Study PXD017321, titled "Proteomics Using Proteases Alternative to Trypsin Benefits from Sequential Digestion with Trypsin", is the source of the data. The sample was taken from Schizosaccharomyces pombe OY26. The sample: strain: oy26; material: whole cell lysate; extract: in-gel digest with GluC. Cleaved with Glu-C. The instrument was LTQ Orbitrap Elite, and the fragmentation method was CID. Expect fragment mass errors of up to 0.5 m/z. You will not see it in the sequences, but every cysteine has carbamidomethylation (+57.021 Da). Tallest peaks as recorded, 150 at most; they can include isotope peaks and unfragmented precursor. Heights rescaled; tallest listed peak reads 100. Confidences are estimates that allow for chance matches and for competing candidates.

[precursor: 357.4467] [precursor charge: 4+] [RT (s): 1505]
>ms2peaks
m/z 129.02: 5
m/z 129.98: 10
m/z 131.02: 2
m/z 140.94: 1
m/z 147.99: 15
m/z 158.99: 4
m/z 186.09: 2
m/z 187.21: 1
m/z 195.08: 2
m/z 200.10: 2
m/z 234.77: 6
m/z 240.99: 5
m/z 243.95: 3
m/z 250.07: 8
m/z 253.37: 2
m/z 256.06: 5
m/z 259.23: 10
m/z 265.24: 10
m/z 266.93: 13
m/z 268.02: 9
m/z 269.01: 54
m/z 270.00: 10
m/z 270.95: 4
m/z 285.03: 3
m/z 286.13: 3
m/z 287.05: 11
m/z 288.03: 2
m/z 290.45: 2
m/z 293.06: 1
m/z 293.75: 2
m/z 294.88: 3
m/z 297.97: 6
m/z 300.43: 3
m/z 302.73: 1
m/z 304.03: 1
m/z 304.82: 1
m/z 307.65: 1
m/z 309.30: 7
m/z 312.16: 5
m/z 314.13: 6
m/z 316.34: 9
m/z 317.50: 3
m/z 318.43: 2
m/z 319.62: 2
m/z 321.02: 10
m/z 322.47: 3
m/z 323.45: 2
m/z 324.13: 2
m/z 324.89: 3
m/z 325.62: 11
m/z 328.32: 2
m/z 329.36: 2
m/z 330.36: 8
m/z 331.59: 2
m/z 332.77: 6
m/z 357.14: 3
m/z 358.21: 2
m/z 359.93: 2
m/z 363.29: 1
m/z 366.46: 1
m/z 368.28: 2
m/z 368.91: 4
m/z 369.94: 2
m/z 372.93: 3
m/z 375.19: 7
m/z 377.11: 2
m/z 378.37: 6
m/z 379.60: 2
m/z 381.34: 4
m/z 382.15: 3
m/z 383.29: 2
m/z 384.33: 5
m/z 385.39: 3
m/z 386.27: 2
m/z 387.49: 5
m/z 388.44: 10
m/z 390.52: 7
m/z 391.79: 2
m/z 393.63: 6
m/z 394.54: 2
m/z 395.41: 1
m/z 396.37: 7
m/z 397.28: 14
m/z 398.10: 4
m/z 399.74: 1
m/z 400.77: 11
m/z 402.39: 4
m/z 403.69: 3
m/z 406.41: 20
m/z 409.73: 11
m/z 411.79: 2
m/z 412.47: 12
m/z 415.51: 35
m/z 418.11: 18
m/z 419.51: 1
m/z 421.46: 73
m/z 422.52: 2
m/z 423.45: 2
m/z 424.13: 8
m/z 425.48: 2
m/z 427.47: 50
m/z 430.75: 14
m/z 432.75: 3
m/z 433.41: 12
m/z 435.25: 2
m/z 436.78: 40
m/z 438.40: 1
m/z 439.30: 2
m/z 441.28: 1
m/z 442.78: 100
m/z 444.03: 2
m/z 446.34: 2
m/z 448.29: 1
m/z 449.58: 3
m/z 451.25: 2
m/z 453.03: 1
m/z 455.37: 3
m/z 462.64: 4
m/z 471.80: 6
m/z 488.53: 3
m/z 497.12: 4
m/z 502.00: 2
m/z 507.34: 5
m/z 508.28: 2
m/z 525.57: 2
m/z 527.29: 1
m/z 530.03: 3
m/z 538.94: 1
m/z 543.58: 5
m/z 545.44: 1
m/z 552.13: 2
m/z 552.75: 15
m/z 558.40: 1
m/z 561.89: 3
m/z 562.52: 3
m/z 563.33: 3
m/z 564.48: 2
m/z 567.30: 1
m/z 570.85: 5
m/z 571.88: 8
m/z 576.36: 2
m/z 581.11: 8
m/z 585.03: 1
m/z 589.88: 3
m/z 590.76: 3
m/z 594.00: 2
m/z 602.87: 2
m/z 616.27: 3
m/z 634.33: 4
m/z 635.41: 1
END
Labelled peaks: 147.99: y(1), 563.33: y(5), 634.33: y(6), 158.99: b(2), 287.05: b(3), 397.28: b(8)²⁺, 427.47: b(13)³⁺, 388.44: b(8)-H2O²⁺, 442.78: y(8)²⁺ or y(13)³⁺, 635.41: y(6)+i
Peptide: TGKAKGLHAKTGEE, 98%
PTMs: none
Error: +0.1 ppm
Share of listed intensity explained: 22%
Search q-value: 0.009
Source protein: Probable pyruvate decarboxylase Pdc101 (pdc101, Q92345)
Protein positions: 506-519
Taxon: Schizosaccharomyces pombe
Precursor neutral mass: 1425.758 Da
Residues the ladder does not order: T1-G2, A4-H8, K10-E13